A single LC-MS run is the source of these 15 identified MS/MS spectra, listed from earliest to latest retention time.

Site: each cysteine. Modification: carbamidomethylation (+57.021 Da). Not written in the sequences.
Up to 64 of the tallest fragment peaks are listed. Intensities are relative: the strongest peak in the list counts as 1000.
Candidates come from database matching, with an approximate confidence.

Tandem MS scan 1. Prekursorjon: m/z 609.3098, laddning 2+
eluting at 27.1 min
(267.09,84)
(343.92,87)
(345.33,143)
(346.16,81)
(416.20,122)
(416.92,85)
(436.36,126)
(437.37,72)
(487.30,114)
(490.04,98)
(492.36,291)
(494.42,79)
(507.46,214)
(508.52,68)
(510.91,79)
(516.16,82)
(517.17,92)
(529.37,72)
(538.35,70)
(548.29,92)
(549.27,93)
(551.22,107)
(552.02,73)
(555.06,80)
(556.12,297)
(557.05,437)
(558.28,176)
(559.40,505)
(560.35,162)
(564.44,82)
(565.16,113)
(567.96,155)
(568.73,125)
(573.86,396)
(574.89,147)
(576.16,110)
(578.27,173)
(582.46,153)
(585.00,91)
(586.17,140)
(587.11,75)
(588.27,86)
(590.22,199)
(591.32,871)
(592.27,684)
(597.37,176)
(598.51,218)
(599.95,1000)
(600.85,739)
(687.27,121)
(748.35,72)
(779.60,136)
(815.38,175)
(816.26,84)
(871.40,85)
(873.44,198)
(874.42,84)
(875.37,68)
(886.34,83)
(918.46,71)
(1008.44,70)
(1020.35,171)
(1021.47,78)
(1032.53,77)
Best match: VSSEQEAAAAVR (prob. 99%)
PTMs: none
Formula: C49H84N16O20
Ion assignments:
  345.33 y3
  416.20 y4
  487.30 y5
  599.95 precursor-H2O(2+)
  687.27 y7
  815.38 y8
  816.26 y8+i
  873.44 b9
  874.42 b9+i

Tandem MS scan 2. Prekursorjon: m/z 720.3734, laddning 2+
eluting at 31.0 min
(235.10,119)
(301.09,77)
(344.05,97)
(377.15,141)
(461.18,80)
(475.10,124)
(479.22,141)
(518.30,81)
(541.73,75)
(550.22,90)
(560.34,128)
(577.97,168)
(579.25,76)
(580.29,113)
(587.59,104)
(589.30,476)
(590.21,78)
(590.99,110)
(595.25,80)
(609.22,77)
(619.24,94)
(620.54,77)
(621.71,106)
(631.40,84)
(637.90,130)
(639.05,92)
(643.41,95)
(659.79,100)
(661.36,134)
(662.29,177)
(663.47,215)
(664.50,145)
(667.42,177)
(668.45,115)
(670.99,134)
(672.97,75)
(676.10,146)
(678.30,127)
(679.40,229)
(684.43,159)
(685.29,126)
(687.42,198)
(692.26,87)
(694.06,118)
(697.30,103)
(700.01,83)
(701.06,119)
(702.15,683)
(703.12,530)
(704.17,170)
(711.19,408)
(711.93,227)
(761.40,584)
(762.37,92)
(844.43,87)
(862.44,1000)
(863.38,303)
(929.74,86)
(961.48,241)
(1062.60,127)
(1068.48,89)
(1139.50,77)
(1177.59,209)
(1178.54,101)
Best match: YVDTVTPEYKPK (prob. 99%)
PTMs: none
Formula: C67H102N14O21
Ion assignments:
  235.10 a2
  461.18 b4-H2O
  479.22 b4
  518.30 y4-NH3
  550.22 a5
  560.34 b5-H2O
  589.30 y10(2+)
  661.36 b6-H2O
  679.40 b6
  711.19 precursor-H2O(2+)
  761.40 y6
  762.37 y6+i
  844.43 y7-H2O
  862.44 y7
  863.38 y7+i
  961.48 y8
  1062.60 y9
  1068.48 b9
  1177.59 y10

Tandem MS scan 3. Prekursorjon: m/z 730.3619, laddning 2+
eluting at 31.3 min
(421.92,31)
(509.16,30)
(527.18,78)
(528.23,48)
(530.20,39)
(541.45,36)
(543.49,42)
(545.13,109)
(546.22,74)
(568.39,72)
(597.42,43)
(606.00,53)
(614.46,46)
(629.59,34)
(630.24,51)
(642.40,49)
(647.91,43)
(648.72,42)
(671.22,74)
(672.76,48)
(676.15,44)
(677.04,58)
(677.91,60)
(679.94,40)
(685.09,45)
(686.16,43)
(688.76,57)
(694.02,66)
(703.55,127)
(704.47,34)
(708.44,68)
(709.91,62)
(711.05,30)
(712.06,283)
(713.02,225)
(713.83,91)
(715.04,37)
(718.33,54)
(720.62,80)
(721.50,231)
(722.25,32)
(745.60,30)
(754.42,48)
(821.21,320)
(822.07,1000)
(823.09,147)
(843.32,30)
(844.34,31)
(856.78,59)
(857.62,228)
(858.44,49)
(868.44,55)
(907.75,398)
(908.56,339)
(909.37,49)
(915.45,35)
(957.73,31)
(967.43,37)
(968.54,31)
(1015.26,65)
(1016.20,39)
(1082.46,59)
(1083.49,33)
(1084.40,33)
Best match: TFEDVNHQLQTK (prob. 90%)
PTMs: none
Formula: C63H98N18O22
Ion assignments:
  721.50 precursor-H2O(2+)
  754.42 y6
  843.32 b7
  868.44 y7
  1082.46 y9
  1083.49 y9+i

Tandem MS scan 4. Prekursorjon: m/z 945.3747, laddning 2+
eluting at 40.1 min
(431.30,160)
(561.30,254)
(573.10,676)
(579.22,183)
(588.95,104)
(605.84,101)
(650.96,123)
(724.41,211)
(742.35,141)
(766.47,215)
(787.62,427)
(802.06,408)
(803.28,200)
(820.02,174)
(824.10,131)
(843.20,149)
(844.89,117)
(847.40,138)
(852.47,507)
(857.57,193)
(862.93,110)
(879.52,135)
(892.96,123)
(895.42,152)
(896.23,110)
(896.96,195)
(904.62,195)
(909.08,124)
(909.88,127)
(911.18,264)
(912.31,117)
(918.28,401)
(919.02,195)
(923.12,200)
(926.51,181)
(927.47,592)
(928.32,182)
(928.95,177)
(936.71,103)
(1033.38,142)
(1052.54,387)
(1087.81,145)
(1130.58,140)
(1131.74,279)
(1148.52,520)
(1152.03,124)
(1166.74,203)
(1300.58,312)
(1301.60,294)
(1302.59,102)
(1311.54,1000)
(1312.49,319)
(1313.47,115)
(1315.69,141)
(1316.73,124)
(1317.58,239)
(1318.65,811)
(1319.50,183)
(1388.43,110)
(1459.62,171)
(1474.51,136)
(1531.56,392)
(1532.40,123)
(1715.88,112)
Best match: DATAGYYDDDDDAANAAR (prob. 99%)
PTMs: none
Formula: C76H108N22O35
Ion assignments:
  431.30 y4
  561.30 b6-H2O
  573.10 y6
  579.22 b6
  724.41 b7-H2O
  742.35 b7
  766.47 y14(2+)
  802.06 y15(2+)
  852.47 y16(2+)
  918.28 y9
  1033.38 y10
  1148.52 y11
  1311.54 y12
  1312.49 y12+i
  1317.58 b12
  1388.43 b13
  1459.62 b14
  1474.51 y13
  1531.56 y14
  1532.40 y14+i

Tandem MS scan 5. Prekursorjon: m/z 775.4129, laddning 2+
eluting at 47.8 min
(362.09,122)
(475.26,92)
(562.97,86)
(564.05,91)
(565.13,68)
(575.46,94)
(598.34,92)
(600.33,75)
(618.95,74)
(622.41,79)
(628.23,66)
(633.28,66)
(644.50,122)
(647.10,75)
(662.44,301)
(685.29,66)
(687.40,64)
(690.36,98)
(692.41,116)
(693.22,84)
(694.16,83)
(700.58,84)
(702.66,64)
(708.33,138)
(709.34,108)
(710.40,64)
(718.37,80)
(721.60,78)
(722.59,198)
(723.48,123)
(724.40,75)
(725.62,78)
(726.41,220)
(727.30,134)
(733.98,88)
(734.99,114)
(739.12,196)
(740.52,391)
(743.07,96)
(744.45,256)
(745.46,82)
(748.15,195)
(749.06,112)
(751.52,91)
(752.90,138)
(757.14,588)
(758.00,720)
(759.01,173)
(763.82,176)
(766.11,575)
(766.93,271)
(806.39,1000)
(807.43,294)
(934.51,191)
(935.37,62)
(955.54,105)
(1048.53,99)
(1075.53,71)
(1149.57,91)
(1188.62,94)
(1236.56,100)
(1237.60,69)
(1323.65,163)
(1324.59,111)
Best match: LLSSTNQPSFLSQK (prob. 99%)
PTMs: none
Formula: C68H112N18O23
Ion assignments:
  362.09 y3
  475.26 y4
  575.46 y10(2+)
  598.34 b6-H2O
  618.95 y11(2+)
  622.41 y5
  662.44 y12(2+)
  692.41 y6-NH3
  709.34 y6
  710.40 y6+i
  726.41 b7-H2O
  727.30 b7-H2O+i
  744.45 b7
  745.46 b7+i
  766.11 precursor-H2O(2+)
  806.39 y7
  807.43 y7+i
  934.51 y8
  935.37 y8+i
  1048.53 y9
  1075.53 b10
  1149.57 y10
  1188.62 b11
  1236.56 y11
  1237.60 y11+i
  1323.65 y12
  1324.59 y12+i

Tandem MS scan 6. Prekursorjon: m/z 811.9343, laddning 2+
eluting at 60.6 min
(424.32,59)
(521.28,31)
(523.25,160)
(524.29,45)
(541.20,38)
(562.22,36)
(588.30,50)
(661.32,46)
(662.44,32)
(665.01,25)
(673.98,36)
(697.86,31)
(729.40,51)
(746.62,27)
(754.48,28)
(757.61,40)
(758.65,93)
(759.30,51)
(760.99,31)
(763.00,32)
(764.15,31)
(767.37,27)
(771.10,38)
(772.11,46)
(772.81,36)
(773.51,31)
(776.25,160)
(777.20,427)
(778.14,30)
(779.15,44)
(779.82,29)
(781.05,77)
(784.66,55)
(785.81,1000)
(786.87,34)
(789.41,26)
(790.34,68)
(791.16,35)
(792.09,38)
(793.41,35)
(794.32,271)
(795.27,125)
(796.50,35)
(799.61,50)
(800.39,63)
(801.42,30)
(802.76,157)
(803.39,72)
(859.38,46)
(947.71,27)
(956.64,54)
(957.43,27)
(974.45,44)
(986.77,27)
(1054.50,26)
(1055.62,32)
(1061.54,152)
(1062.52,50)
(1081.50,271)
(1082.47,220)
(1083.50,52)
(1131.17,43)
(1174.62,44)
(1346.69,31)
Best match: IYTAISDGTINLVDK (prob. 99%)
PTMs: none
Formula: C72H119N17O25
Ion assignments:
  562.22 b5
  588.30 y5
  859.38 y8
  974.45 y9
  1061.54 y10
  1062.52 y10+i
  1174.62 y11
  1346.69 y13

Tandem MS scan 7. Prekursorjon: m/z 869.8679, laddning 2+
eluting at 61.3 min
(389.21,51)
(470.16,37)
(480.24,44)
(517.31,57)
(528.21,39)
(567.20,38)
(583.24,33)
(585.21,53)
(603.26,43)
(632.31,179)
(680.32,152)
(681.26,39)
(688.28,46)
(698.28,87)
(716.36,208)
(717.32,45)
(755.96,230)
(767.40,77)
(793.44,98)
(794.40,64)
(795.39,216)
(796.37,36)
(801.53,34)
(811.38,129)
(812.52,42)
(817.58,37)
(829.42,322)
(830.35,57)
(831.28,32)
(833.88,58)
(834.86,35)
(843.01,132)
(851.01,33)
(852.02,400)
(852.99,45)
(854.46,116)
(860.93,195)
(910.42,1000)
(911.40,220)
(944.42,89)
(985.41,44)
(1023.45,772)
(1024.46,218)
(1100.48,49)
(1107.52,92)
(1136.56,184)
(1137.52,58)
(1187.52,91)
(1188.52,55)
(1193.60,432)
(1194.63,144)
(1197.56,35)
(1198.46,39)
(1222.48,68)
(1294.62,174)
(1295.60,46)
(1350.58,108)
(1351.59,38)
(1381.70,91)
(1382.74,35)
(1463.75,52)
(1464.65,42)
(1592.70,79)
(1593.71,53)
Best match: IDCYSDMSSSIFGEK (prob. 90%)
PTMs: only the fixed ones
Formula: C73H111N17O28S2
Ion assignments:
  389.21 b3
  480.24 y4
  680.32 y6
  681.26 y6+i
  755.96 y13(2+)
  767.40 y7
  854.46 y8
  860.93 precursor-H2O(2+)
  944.42 a8
  985.41 y9
  1100.48 y10
  1187.52 y11
  1188.52 y11+i
  1350.58 y12
  1351.59 y12+i
  1463.75 b13
  1464.65 b13+i
  1592.70 b14
  1593.71 b14+i

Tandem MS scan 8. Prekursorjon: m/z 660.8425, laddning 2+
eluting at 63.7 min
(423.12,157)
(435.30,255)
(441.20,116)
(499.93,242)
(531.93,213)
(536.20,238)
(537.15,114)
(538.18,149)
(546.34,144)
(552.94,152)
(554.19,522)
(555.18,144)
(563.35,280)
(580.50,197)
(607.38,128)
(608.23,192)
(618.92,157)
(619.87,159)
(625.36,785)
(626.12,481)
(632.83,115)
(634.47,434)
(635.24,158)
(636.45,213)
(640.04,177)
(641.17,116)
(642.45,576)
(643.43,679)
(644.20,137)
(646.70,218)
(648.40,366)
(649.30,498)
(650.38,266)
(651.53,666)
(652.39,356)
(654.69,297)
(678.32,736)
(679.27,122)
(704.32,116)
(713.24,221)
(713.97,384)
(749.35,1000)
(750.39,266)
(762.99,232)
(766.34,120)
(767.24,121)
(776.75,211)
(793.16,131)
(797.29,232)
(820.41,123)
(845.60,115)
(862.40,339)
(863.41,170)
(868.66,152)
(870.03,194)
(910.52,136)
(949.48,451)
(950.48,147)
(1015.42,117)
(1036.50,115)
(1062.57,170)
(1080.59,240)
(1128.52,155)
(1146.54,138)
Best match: EELSLADQFIR (prob. 99%)
PTMs: none
Formula: C58H93N15O20
Ion assignments:
  435.30 y3
  441.20 b4-H2O
  531.93 y9(2+)
  563.35 y4
  643.43 b6
  651.53 precursor-H2O(2+)
  678.32 y5
  679.27 y5+i
  749.35 y6
  750.39 y6+i
  862.40 y7
  863.41 y7+i
  949.48 y8
  950.48 y8+i
  1015.42 b9-H2O
  1062.57 y9
  1128.52 b10-H2O
  1146.54 b10

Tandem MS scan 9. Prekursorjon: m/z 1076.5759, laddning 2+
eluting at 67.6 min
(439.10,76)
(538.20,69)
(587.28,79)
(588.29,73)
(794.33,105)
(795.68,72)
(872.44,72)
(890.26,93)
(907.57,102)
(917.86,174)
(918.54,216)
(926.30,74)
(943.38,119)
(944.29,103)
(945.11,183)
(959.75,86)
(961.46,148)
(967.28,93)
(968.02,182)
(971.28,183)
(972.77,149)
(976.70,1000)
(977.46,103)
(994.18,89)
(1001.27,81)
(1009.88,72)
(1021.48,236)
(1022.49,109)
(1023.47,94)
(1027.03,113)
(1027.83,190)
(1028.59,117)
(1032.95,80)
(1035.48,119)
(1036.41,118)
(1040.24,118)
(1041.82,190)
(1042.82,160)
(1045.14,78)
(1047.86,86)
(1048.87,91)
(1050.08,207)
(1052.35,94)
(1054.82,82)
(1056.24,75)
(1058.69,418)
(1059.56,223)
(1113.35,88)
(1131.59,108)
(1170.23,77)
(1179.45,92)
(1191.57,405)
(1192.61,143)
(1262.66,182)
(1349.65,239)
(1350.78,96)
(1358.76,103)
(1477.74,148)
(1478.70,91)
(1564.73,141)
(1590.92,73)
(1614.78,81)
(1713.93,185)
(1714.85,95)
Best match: VTPTYLQSAGLNLQQVYTR (prob. 99%)
PTMs: none
Formula: C96H154N26O30
Ion assignments:
  439.10 y3
  538.20 y4
  587.28 y10-H2O(2+)
  794.33 y6
  872.44 b8-H2O
  907.57 y7
  943.38 b9-H2O
  961.46 b9
  976.70 y17(2+)
  1021.48 y8
  1022.49 y8+i
  1027.03 y18(2+)
  1131.59 b11
  1191.57 y10
  1192.61 y10+i
  1262.66 y11
  1349.65 y12
  1350.78 y12+i
  1358.76 b13
  1477.74 y13
  1478.70 y13+i
  1590.92 y14
  1614.78 b15
  1713.93 b16
  1714.85 b16+i

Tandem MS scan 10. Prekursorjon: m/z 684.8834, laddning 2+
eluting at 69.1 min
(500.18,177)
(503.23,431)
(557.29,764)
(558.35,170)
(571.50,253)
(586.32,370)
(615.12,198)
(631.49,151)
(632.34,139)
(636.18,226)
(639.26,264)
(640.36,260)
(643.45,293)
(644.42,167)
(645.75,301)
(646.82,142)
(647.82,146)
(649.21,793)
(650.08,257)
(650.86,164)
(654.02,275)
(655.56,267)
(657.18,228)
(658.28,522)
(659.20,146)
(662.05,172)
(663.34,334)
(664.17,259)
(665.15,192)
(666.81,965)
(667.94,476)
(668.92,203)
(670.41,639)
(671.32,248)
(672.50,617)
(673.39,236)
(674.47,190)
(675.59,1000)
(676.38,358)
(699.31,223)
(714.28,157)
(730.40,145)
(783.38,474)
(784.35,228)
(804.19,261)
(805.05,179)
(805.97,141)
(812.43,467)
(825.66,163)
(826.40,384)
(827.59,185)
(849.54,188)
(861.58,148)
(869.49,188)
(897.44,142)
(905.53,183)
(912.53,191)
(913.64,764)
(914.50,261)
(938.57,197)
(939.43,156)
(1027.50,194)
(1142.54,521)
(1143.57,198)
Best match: LLDDEILPALEK (prob. 99%)
PTMs: none
Formula: C62H105N13O21
Ion assignments:
  557.29 y5
  558.35 y5+i
  586.32 b5
  670.41 y6
  671.32 y6+i
  675.59 precursor-H2O(2+)
  699.31 b6
  783.38 y7
  784.35 y7+i
  812.43 b7
  912.53 y8
  1027.50 y9
  1142.54 y10
  1143.57 y10+i

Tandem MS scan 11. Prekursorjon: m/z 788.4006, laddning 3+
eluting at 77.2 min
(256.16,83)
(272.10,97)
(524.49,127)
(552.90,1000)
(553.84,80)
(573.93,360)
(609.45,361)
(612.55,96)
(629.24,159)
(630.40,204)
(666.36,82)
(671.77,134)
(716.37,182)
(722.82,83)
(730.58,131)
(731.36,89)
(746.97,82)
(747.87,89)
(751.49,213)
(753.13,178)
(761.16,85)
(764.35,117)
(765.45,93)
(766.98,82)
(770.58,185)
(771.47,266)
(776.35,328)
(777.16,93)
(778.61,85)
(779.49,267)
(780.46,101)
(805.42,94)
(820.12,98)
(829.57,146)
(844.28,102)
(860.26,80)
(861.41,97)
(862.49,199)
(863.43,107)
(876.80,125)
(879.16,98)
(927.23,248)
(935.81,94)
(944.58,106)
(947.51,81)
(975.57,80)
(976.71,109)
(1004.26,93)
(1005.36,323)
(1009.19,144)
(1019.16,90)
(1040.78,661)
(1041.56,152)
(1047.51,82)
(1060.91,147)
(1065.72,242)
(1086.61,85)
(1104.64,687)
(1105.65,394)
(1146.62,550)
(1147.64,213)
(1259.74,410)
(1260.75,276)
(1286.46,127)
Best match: DKELADATQSLSELGSELEISK (prob. 90%)
PTMs: none
Formula: C99H167N25O41
Ion assignments:
  552.90 y10(2+)
  630.40 b12(2+)
  751.49 b14(2+) or y14-H2O(2+)
  805.42 y7
  862.49 y8
  863.43 y8+i
  879.16 b17-H2O(2+)
  944.58 b18(2+) or a9
  975.57 y9
  1009.19 b19(2+)
  1060.91 y20(2+)
  1065.72 b20(2+)
  1086.61 y10-H2O
  1104.64 y10
  1105.65 y10+i
  1259.74 b12
  1260.75 b12+i

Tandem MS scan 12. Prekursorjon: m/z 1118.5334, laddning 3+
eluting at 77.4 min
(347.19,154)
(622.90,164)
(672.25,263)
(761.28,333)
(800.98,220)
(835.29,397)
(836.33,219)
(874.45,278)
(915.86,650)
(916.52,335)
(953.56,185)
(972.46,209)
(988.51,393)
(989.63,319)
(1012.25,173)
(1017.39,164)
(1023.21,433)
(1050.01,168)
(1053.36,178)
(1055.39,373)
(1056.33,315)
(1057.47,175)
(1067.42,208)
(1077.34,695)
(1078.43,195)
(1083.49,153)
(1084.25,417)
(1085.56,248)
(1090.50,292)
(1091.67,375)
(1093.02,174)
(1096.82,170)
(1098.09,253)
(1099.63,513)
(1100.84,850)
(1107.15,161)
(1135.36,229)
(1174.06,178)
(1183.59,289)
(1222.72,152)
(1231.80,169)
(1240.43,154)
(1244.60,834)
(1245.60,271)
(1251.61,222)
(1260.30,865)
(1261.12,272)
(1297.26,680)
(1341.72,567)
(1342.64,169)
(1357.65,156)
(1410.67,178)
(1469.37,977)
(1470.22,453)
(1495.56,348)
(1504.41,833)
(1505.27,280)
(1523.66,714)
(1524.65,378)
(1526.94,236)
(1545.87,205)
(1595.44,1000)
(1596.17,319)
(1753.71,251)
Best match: STLDPSAYGDQSSTITEDQIQQNLEDGLTVK (prob. 99%)
PTMs: none
Formula: C140H225N37O58
Ion assignments:
  347.19 y3
  622.90 y11(2+)
  672.25 b7
  761.28 y7
  800.98 y14(2+)
  835.29 b8
  836.33 b8+i
  874.45 y8
  915.86 y16(2+)
  972.46 y17(2+)
  988.51 y9
  1023.21 y18(2+)
  1055.39 b20(2+)
  1135.36 b11
  1174.06 y21(2+)
  1183.59 b22(2+)
  1222.72 y22-H2O(2+)
  1231.80 y22(2+) or b23-H2O(2+)
  1240.43 b23(2+)
  1244.60 y11
  1245.60 y11+i
  1260.30 y23(2+)
  1297.26 b24(2+)
  1341.72 y24(2+)
  1357.65 y12
  1469.37 y27(2+)
  1504.41 b28(2+)
  1523.66 b15
  1524.65 b15+i
  1526.94 y28(2+)
  1545.87 b29-H2O(2+)
  1595.44 b30-H2O(2+)
  1753.71 b17

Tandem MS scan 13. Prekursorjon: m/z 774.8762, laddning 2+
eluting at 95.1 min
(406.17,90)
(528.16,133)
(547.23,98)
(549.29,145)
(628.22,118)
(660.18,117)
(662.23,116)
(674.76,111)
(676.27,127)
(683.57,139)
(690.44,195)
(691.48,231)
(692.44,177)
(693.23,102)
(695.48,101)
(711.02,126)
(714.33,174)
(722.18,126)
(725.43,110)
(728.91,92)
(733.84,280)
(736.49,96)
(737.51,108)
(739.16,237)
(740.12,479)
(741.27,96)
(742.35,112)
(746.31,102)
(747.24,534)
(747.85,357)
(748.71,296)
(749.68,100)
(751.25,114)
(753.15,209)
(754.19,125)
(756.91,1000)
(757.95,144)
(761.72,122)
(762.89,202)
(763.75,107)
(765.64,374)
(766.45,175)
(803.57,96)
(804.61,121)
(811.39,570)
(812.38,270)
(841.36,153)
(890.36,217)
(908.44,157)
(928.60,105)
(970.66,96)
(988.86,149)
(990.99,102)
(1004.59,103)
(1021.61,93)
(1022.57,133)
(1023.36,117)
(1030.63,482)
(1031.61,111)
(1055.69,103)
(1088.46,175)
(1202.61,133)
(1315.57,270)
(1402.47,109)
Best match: [+42.0106]-ADALDMSLDDLISK (prob. 90%)
PTMs: acetylation on the N-terminus
Formula: C65H109N15O26S
Ion assignments:
  528.16 b5
  690.44 y6
  746.31 b7
  765.64 precursor-H2O(2+)
  803.57 y7
  841.36 b8-H2O
  890.36 y8
  1021.61 y9
  1202.61 b11
  1315.57 b12
  1402.47 b13

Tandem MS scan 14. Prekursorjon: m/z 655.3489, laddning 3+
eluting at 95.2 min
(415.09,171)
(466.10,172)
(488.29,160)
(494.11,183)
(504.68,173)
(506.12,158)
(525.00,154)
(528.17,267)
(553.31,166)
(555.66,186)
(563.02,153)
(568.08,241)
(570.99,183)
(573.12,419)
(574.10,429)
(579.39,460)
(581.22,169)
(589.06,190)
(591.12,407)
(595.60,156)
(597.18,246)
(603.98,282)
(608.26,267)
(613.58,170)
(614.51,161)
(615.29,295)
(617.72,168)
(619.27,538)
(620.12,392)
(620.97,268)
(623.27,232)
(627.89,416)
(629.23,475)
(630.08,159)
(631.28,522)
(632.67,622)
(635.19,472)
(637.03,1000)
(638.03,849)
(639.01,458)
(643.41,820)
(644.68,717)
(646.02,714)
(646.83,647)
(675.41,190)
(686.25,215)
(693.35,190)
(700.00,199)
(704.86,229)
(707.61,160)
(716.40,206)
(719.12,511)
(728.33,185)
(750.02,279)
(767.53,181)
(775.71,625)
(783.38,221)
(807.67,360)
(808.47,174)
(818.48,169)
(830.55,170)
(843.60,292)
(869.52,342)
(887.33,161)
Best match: ADDILSTLQSLDLIQYR (prob. 90%)
PTMs: none
Formula: C86H142N22O30
Ion assignments:
  415.09 b4 or b8(2+)
  466.10 y3
  528.17 b5
  579.39 y4
  615.29 b6
  637.03 b12(2+)
  675.41 y11(2+) or y5-NH3
  716.40 b7
  719.12 y12(2+)
  750.02 b14(2+)
  775.71 y13(2+)
  807.67 y6
  808.47 y6+i

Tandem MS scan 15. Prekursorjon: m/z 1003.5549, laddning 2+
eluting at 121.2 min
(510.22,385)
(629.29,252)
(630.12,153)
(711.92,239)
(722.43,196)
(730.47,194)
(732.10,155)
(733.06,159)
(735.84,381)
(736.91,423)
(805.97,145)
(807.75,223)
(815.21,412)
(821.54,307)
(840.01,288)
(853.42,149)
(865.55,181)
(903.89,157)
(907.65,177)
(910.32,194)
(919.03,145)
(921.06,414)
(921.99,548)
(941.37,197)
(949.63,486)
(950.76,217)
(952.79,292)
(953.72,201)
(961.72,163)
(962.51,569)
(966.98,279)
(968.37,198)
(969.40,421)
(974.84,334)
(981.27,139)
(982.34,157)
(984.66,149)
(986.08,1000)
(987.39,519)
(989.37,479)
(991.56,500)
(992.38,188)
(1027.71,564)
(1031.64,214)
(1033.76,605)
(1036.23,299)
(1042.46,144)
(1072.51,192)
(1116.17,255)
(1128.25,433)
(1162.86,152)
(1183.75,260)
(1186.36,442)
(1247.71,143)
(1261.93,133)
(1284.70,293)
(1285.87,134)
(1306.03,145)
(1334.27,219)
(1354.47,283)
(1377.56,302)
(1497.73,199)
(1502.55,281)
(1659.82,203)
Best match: [+42.0106]-ASLDTVTGDLGLVVLYLSK (prob. 99%)
PTMs: acetylation on the N-terminus
Formula: C91H152N20O30
Ion assignments:
  510.22 y4
  629.29 b6
  722.43 y6
  730.47 b7
  821.54 y7
  991.56 y9
  992.38 y9+i
  1072.51 b11
  1284.70 b13
  1285.87 b13+i
  1377.56 y13
  1659.82 b16

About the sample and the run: The protease used was trypsin. MS2 fragmentation method: CID. MS2 resolution: low (0.5 m/z tolerance).